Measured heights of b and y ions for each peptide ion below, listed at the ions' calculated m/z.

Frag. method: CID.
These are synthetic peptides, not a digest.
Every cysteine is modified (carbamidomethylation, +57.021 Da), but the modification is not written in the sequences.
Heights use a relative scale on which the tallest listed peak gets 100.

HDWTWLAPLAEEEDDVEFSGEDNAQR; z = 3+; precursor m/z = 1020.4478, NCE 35
303.1775 4 y2
374.2146 6 y3
395.1779 6 y7++
420.1954 2 b6++
438.6939 4 y8++
439.1725 4 b3
488.2576 14 y4
504.2403 2 b8++
512.2281 4 y9++
540.2201 6 b4
576.7495 8 y10++
596.3009 8 b10++
603.2845 27 y5
626.2836 8 y11++
725.3435 10 b12++
726.2994 16 b5
732.3271 13 y6
741.3106 5 y13++
789.3486 76 y7
805.8319 5 y14++
839.3835 46 b6
847.3783 14 b14++
870.3532 17 y15++
876.3806 73 y8
904.8917 11 b15++
910.4206 100 b7
954.4260 49 b16++
970.3931 13 y17++
1007.4734 6 b8
1023.4490 1 y9
1026.9351 2 y18++
1075.4614 34 y19++
1092.4814 48 b18++
1110.9800 47 y20++
1120.5575 14 b9
1135.9974 38 b19++
1152.4916 42 y10
1164.5082 15 b20++
1167.5221 10 y21++
1191.5946 21 b10
1229.0295 26 b21++
1251.5601 12 y11
1260.5616 8 y22++
1286.5430 13 b22++
1320.6372 4 b11
1366.5869 7 y12
1379.0830 38 b24++
1404.1252 2 y24++
1443.1123 15 b25++
1449.6797 4 b12
1461.6387 2 y25++
1481.6139 3 y13
1578.7223 4 b13
1610.6565 6 y14
1693.7493 2 b14
1739.6991 3 y15
1808.7762 5 b15
1868.7417 1 y16
1907.8446 3 b16

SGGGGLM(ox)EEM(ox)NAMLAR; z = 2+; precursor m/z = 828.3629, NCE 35
246.1561 17 y2
259.1037 2 b4
316.1252 5 b5
359.2401 52 y3
429.2092 17 b6
476.2230 4 y8++
490.2806 63 y4
561.3177 30 y5
576.2446 16 b7
614.2620 13 y10++
670.8040 18 y11++
675.3607 39 y6
699.3147 15 y12++
705.2872 29 b8
727.8254 36 y13++
756.3362 88 y14++
822.3961 12 y7
834.3298 3 b9
951.4387 69 y8
981.3652 10 b10
1080.4812 100 y9
1095.4081 15 b11
1166.4452 33 b12
1227.5166 96 y10
1297.4857 32 b13
1340.6007 6 y11
1397.6222 3 y12
1410.5698 36 b14
1454.6437 1 y13
1481.6069 27 b15
1511.6650 1 y14

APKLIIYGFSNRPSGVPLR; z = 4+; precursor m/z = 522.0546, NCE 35
169.0972 1 b2
175.1190 2 y1
193.1315 1 y3++
262.1837 1 b5++
271.1765 1 y5++
288.2030 1 y2
294.5154 1 y8+++
297.1921 2 b3
314.6925 1 y6++
318.7258 6 b6++
332.5297 1 y9+++
361.5403 1 y10+++
363.2189 1 y7++
385.2558 6 y3
400.2574 20 b7++
410.5632 22 y11+++
428.7682 12 b8++
429.5703 27 y12+++
441.2694 4 y8++
483.9247 77 y13+++
484.3242 77 y4
486.6136 4 b13+++
498.2909 21 y9++
502.3024 36 b9++
515.6243 13 b14+++
523.3602 1 b5
541.8069 66 y10++
545.8184 10 b10++
559.3141 3 y15+++
567.6543 2 b16+++
600.0052 5 b17+++
615.3411 54 y11++
628.3777 3 y6
636.4443 40 b6
637.6999 19 b18+++
643.8518 100 y12++
672.0580 4 y18+++
680.8904 3 b12++
725.4304 44 y7
729.4168 3 b13++
781.9255 2 y14++
799.5076 12 b7
801.4435 5 b15++
838.4676 1 y15++
856.5291 6 b8
899.5042 1 b17++
959.0571 1 y17++
1003.5975 1 b9

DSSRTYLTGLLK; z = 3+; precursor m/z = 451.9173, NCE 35
147.1128 3 y1
187.1441 2 y3++
203.0663 7 b2
223.6033 2 b4++
260.1969 4 y2
266.1787 19 y5++
274.1272 5 b5++
290.0983 1 b3
322.7207 17 y6++
355.6588 40 b6++
373.2809 6 y3
404.2524 7 y7++
412.2009 71 b7++
430.3024 49 y4
446.1994 23 b4
454.7762 1 y8++
462.7247 14 b8++
491.2354 3 b9++
531.3501 100 y5
532.8268 40 y9++
547.2471 10 b5
576.3428 81 y10++
604.3195 7 b11++
619.8588 12 y11++
644.4341 51 y6
710.3104 17 b6
807.4974 3 y7
823.3945 7 b7
908.5452 1 y8
924.4421 1 b8
981.4636 1 b9
1094.5476 1 b10

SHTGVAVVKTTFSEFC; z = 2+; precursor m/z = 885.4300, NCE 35
326.1169 25 y2
326.1459 25 b3
376.2085 1 b8++
383.1674 2 b4
440.2560 2 b9++
455.1595 3 y3
482.2358 15 b5
510.2288 1 y8++
541.3036 1 b11++
542.1915 10 y4
553.2729 15 b6
609.2972 1 y10++
614.8379 3 b12++
652.3413 39 b7
658.3539 3 b13++
689.2599 14 y5
694.3500 6 y12++
722.8607 23 y13++
722.8752 23 b14++
751.4097 49 b8
773.3845 5 y14++
790.3076 8 y6
796.4094 100 b15++
841.9140 24 y15++
879.5047 1 b9
891.3553 1 y7
980.5524 7 b10
1019.4503 38 y8
1081.6000 13 b11
1118.5187 39 y9
1217.5870 23 y10
1228.6685 22 b12
1288.6241 36 y11
1315.7004 9 b13
1387.6926 2 y12
1444.7141 41 y13
1444.7430 41 b14
1545.7617 17 y14
1591.8115 5 b15

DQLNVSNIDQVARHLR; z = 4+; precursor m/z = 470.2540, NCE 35
142.4255 1 y3+++
175.1190 4 y1
194.4592 1 y4+++
213.1346 3 y3++
218.1382 1 y5+++
244.0928 18 b2
251.1610 2 y6+++
288.2030 3 y2
293.8472 6 y7+++
326.7037 4 y5++
332.1895 3 y8+++
357.1768 17 b3
369.8842 10 y9+++
376.2379 3 y6++
425.2619 10 y3
436.9092 22 y11+++
440.2672 14 y7++
469.9320 1 y12+++
471.2198 1 b4
497.7807 49 y8++
507.9463 17 y13+++
545.6411 100 y14+++
554.3227 34 y9++
568.6323 2 b15+++
570.2882 24 b5
581.3630 4 y4
588.3272 5 y15+++
611.3442 63 y10++
652.4001 5 y5
654.8602 19 y11++
657.3203 3 b6
704.3944 8 y12++
727.3734 3 b13++
751.4686 1 y6
761.4158 2 y13++
771.3632 4 b7
795.9028 1 b14++
852.4448 1 b15++
884.4472 1 b8
994.5541 1 y8
999.4742 1 b9

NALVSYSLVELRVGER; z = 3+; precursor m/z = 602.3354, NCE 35
175.1190 1 y1
181.0951 1 y3++
186.0873 3 b2
299.1714 15 b3
304.1616 1 y2
361.1830 1 y3
365.2219 1 y6++
398.2398 7 b4
429.7432 3 y7++
460.2514 1 y4
479.2774 7 y8++
485.2718 8 b5
535.8195 3 y9++
579.3355 5 y10++
616.3525 1 y5
648.3351 1 b6
660.8671 8 y11++
673.3774 3 b12++
704.3832 66 y12++
729.4366 1 y6
735.3672 1 b7
751.4223 1 b14++
753.9174 100 y13++
810.4594 77 y14++
815.9436 1 b15++
845.9780 3 y15++
848.4512 1 b8
858.4792 1 y7
947.5197 1 b9
957.5476 5 y8
1070.6317 1 y9
1076.5623 1 b10
1157.6637 1 y10
1444.8158 1 b13

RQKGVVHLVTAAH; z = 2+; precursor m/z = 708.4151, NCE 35
227.1139 3 y2
285.1670 1 b2
298.1510 3 y3
306.1792 1 y6++
399.1987 9 y4
403.2432 1 b7++
413.2619 2 b3
424.2429 1 y8++
459.7852 2 b8++
470.2834 1 b4
498.2671 5 y5
502.2878 1 y10++
509.3195 7 b9++
559.8433 6 b10++
566.3353 1 y11++
569.3518 6 b5
595.3618 26 b11++
611.3511 6 y6
630.3646 1 y12++
630.8804 100 b12++
668.4202 8 b6
748.4100 6 y7
805.4791 7 b7
847.4785 3 y8
918.5632 10 b8
946.5469 1 y9
1003.5684 1 y10
1017.6316 18 b9
1118.6793 3 b10
1131.6633 1 y11
1189.7164 11 b11
1259.7219 1 y12
1260.7535 31 b12

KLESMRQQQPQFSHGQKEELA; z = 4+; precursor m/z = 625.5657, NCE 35
186.1181 1 b3++
203.1390 6 y2
242.1863 6 b2
249.1390 1 b6+++
291.8252 1 b7+++
295.1544 1 b5++
295.1632 1 y5++
332.1816 2 y3
333.5016 1 y9+++
334.5114 1 b8+++
359.1925 1 y6++
371.2289 10 b3
373.2049 6 b6++
377.1976 1 b9+++
382.5244 1 y10+++
409.5485 4 b10+++
425.2106 3 y11+++
437.2342 6 b7++
452.2347 4 b11+++
456.2327 24 y8++
458.2609 8 b4
461.2242 3 y4
499.7487 5 y9++
500.2477 9 y13+++
501.2575 15 b12+++
501.2635 15 b8++
530.2682 11 b13+++
542.9339 27 y14+++
565.2928 51 b9++
573.2829 17 y10++
575.9545 18 b14+++
585.6201 9 y15+++
589.3014 35 b5
589.3192 35 y5
594.9617 53 b15+++
613.8192 24 b10++
637.3122 3 y11++
677.8484 37 b11++
680.3462 16 b17+++
685.8386 34 y12++
710.3446 79 y18+++
717.3777 68 y6
745.4025 13 b6
749.8679 13 y13++
751.3826 18 b12++
766.3746 100 b19+++
774.3992 54 y7
794.8987 66 b13++
804.0693 67 b20+++
813.8972 1 y14++
863.4281 12 b14++
873.4611 12 b7
891.9388 11 b15++
911.4581 18 y8
955.9681 20 b16++
955.9770 20 y16++
998.4902 6 y9
1001.5197 16 b8
1020.0156 4 b17++
1021.4973 11 y17++
1065.0133 6 y18++
1084.5369 1 b18++
1129.5345 5 y19++
1129.5782 5 b9
1145.5586 3 y10
1149.0582 1 b19++
1205.6002 1 b20++
1226.6310 1 b10
1273.6172 1 y11
1354.6896 1 b11
1370.6699 2 y12
1498.7285 1 y13

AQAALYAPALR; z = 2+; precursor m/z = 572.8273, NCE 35
175.1190 1 y1
200.1030 9 b2
264.1686 1 y5++
271.1401 12 b3
288.2030 1 y2
342.1772 13 b4
359.2401 1 y3
402.2423 1 y7++
455.2613 43 b5
456.2929 52 y4
473.2794 2 y9++
527.3300 46 y5
537.3087 1 y10++
618.3246 28 b6
689.3617 30 b7
690.3933 100 y6
786.4145 1 b8
803.4774 38 y7
857.4516 1 b9
874.5145 21 y8
945.5516 30 y9
970.5356 4 b10

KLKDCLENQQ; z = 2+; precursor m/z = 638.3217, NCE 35
242.1863 15 b2
275.1350 10 y2
323.1731 1 b5++
370.2813 16 b3
379.7151 2 b6++
389.1779 28 y3
444.2364 6 b7++
485.3082 45 b4
501.2579 39 b8++
518.2205 19 y4
565.2872 85 b9++
574.2742 46 y9++
631.3046 12 y5
645.3389 17 b5
758.4229 54 b6
791.3352 43 y6
887.4655 100 b7
906.3622 15 y7
1001.5084 51 b8
1034.4572 28 y8
1129.5670 71 b9
1147.5413 27 y9

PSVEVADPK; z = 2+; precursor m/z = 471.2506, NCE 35
147.1128 2 y1
185.0921 2 b2
244.1656 69 y2
284.1605 1 b3
359.1925 2 y3
379.2082 1 y7++
413.2031 4 b4
422.7242 1 y8++
430.2296 2 y4
512.2715 4 b5
529.2980 3 y5
583.3086 3 b6
658.3406 5 y6
698.3356 100 b7
757.4091 6 y7
795.3883 1 b8
844.4411 4 y8

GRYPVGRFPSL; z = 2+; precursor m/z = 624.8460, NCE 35
214.1299 11 b2
219.1339 3 y2
287.1608 1 b5++
310.1818 1 y5++
316.1867 11 y3
377.1932 7 b3
388.2267 9 y7++
393.7221 29 b7++
436.7531 13 y8++
463.2551 11 y4
467.2563 11 b8++
474.2459 7 b4
518.2847 9 y9++
559.2987 100 b10++
573.3143 11 b5
596.3353 32 y10++
619.3562 1 y5
630.3358 3 b6
676.3777 16 y6
775.4461 7 y7
786.4370 3 b7
872.4988 44 y8
933.5054 2 b8
1030.5581 1 b9
1035.5621 30 y9
1117.5901 4 b10